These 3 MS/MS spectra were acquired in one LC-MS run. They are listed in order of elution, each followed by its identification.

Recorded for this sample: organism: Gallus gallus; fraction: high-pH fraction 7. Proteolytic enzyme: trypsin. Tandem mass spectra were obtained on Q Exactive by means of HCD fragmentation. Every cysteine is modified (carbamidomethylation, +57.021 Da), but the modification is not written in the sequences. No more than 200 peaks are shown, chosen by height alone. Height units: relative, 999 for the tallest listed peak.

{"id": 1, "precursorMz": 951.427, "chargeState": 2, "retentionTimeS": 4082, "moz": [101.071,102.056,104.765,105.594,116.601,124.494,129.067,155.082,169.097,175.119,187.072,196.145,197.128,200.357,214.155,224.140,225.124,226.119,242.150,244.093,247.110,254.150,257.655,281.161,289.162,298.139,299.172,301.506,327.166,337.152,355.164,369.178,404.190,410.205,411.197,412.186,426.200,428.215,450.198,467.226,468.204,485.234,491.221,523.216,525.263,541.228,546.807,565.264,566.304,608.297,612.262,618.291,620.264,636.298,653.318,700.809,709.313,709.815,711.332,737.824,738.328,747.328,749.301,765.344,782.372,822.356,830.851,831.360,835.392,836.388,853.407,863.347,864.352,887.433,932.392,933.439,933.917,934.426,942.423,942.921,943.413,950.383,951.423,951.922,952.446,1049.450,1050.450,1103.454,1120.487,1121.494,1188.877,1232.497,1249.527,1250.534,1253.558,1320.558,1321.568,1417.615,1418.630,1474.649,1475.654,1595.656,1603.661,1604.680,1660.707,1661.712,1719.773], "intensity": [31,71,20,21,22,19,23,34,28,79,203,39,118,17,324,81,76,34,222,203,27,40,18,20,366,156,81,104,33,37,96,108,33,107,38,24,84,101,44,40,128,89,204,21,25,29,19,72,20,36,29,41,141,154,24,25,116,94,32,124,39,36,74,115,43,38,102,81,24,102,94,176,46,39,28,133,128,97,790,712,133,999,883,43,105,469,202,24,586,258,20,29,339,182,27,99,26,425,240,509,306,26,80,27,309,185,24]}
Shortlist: {"QLGEGPAEAVSNEESDNR": "very high"}
Molecular formula: C75H120N24O34
Order taken from the database: Q1-L2, V10-S11
Identified fragments: 175.12 (y(1)), 289.16 (y(2)), 404.19 (y(3)), 491.22 (y(4)), 620.26 (y(5)), 749.30 (y(6)), 863.35 (y(7)), 1049.45 (y(9)), 1120.49 (y(10)), 1249.53 (y(11)), 1320.56 (y(12)), 1417.62 (y(13)), 709.31 (y(13)^2), 1474.65 (y(14)), 737.82 (y(14)^2), 1660.71 (y(16)), 830.85 (y(16)^2), 242.15 (b(2)), 299.17 (b(3)), 428.22 (b(4)), 485.23 (b(5)), 653.32 (b(7)), 782.37 (b(8)), 853.41 (b(9)), 1103.45 (y(10)-17), 1232.50 (y(11)-17), 700.81 (y(13)-17^2), 224.14 (b(2)-18), 225.12 (b(2)-17), 281.16 (b(3)-18), 410.21 (b(4)-18), 467.23 (b(5)-18), 468.20 (b(5)-17), 565.26 (b(6)-17), 636.30 (b(7)-17), 765.34 (b(8)-17), 835.39 (b(9)-18), 836.39 (b(9)-17), 101.07 (a(1)), 214.16 (a(2)), 942.42 (precursor-18^2), 951.42 (precursor^2), 155.08 (int. GP), 169.10 (int. PA), 187.07 (int. GE), 226.12 (int. GPA), 244.09 (int. NE), 298.14 (int. PAE), 355.16 (int. EGPA), 369.18 (int. PAEA), 102.06 (E immonium), 709.82 (y(13)^2 13C), 738.33 (y(14)^2 13C), 831.36 (y(16)^2 13C), 864.35 (y(7) 13C), 942.92 (precursor-18^2 13C), 951.92 (precursor^2 13C), 1050.45 (y(9) 13C), 1121.49 (y(10) 13C), 1250.53 (y(11) 13C), 1321.57 (y(12) 13C), 1418.63 (y(13) 13C), 1475.65 (y(14) 13C), 1661.71 (y(16) 13C)

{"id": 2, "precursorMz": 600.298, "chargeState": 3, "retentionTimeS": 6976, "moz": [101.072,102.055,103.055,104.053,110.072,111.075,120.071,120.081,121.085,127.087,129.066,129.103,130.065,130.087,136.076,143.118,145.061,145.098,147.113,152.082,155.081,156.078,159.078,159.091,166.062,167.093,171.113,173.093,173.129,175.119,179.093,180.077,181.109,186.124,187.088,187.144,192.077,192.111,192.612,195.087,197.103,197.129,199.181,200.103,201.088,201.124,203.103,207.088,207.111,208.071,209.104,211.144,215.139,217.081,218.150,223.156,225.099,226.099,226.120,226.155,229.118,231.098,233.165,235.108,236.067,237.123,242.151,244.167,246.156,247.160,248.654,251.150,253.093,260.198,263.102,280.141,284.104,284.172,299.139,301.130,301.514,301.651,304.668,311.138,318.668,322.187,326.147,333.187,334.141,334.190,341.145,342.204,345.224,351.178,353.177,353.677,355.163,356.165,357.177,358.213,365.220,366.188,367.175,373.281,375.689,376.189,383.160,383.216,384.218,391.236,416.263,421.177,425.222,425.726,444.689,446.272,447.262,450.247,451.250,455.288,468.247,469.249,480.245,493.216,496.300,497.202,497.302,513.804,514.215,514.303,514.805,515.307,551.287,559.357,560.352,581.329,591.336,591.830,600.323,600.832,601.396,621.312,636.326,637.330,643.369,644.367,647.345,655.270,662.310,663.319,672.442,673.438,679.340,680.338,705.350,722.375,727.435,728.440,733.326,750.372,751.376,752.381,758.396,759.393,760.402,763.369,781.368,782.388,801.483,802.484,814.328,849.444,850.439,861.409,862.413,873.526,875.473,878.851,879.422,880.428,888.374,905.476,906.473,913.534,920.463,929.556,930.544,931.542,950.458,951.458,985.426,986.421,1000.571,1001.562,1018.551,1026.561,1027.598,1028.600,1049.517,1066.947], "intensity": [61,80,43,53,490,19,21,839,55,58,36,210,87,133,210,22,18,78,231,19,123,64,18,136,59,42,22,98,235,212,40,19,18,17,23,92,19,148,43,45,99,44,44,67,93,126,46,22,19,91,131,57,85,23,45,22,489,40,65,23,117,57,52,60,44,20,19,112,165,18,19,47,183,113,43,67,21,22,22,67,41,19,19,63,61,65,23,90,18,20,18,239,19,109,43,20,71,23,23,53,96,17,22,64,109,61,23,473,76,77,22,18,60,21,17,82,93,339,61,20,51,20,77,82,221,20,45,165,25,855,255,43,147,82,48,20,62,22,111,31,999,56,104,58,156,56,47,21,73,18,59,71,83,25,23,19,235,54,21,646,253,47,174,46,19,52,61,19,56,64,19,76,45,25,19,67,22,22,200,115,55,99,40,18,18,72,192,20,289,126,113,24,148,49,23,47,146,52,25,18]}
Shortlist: {"AHAAVWNVAEAQADFAK": "very high"}
Molecular formula: C81H119N23O24
Order taken from the database: A1-H2
Identified fragments: 147.11 (y(1)), 218.15 (y(2)), 365.22 (y(3)), 480.25 (y(4)), 551.29 (y(5)), 679.34 (y(6)), 879.42 (y(8)), 950.46 (y(9)), 209.10 (b(2)), 280.14 (b(3)), 351.18 (b(4)), 450.25 (b(5)), 636.33 (b(6)), 318.67 (b(6)^2), 750.37 (b(7)), 375.69 (b(7)^2), 849.44 (b(8)), 425.22 (b(8)^2), 1049.52 (b(10)), 129.10 (y(1)-18), 130.09 (y(1)-17), 201.12 (y(2)-17), 662.31 (y(6)-17), 861.41 (y(8)-18), 367.18 (b(7)-17^2), 181.11 (a(2)), 722.38 (a(7)), 242.15 (int. AAV), 334.14 (int. ADF), 101.07 (Q immonium), 102.06 (E immonium), 110.07 (H immonium), 120.08 (F immonium), 159.09 (W immonium), 111.08 (H immonium 13C), 121.09 (F immonium 13C), 376.19 (b(7)^2 13C), 425.73 (b(8)^2 13C), 451.25 (b(5) 13C), 637.33 (b(6) 13C), 663.32 (y(6)-17 13C), 680.34 (y(6) 13C), 751.38 (b(7) 13C), 752.38 (b(7) 13C2), 862.41 (y(8)-18 13C), 880.43 (y(8) 13C), 951.46 (y(9) 13C)
Another precursor seems to contribute: ATPGAELLLGTR (2+), giving 173.09 (b(2)), 175.12 (y(1)), 333.19 (y(3)), 446.27 (y(4)), 559.36 (y(5)), 672.44 (y(6)), 801.48 (y(7))

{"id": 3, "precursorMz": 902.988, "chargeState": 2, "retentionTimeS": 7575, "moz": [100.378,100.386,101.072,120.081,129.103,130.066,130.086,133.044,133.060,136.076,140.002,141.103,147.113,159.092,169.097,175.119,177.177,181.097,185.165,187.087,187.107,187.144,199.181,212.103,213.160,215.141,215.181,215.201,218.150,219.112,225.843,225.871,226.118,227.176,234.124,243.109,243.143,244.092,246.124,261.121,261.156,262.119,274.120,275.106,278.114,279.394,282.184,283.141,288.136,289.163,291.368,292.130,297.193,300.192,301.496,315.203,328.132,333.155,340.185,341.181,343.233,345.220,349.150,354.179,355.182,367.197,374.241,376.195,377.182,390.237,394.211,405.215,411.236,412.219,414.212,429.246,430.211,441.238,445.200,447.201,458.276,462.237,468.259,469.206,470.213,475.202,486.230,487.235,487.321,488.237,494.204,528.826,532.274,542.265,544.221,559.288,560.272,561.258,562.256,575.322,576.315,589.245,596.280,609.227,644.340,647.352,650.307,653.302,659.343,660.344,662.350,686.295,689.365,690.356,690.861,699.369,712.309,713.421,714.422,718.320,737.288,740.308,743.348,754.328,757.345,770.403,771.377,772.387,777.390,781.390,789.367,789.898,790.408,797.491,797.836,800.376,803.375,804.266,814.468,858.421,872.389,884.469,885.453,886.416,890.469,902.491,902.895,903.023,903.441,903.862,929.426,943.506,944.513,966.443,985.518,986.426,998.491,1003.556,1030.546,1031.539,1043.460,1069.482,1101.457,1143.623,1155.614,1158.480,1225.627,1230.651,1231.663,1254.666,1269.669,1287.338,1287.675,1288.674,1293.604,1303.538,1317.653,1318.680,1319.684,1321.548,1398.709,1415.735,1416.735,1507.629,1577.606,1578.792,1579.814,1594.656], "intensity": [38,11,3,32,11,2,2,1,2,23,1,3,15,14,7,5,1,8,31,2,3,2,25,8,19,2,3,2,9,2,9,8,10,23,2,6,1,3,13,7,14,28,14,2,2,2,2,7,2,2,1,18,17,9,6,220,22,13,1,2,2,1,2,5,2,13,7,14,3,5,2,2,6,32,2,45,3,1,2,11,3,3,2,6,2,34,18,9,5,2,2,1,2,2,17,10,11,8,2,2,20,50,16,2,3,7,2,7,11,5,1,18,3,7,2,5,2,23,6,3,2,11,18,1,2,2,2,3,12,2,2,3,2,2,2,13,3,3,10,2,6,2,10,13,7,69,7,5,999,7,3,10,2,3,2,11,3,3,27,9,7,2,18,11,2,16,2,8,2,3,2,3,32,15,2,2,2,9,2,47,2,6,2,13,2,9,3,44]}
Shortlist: {"IIYQGSLSETPELINK": "very high"}
Molecular formula: C81H133N19O27
Order taken from the database: P11-E12
Identified fragments: 147.11 (y(1)), 261.16 (y(2)), 374.24 (y(3)), 487.32 (y(4)), 713.42 (y(6)), 814.47 (y(7)), 943.51 (y(8)), 1030.55 (y(9)), 1143.62 (y(10)), 1230.65 (y(11)), 1287.68 (y(12)), 644.34 (y(12)^2), 1415.74 (y(13)), 1578.79 (y(14)), 789.90 (y(14)^2), 227.18 (b(2)), 390.24 (b(3)), 575.32 (b(5)), 662.35 (b(6)), 129.10 (y(1)-18), 130.09 (y(1)-17), 243.14 (y(2)-18), 1269.67 (y(12)-18), 1398.71 (y(13)-17), 699.37 (y(13)-18^2), 781.39 (y(14)-17^2), 199.18 (a(2)), 101.07 (Q immonium), 136.08 (Y immonium), 714.42 (y(6) 13C), 944.51 (y(8) 13C), 1231.66 (y(11) 13C), 1288.67 (y(12) 13C), 1416.74 (y(13) 13C)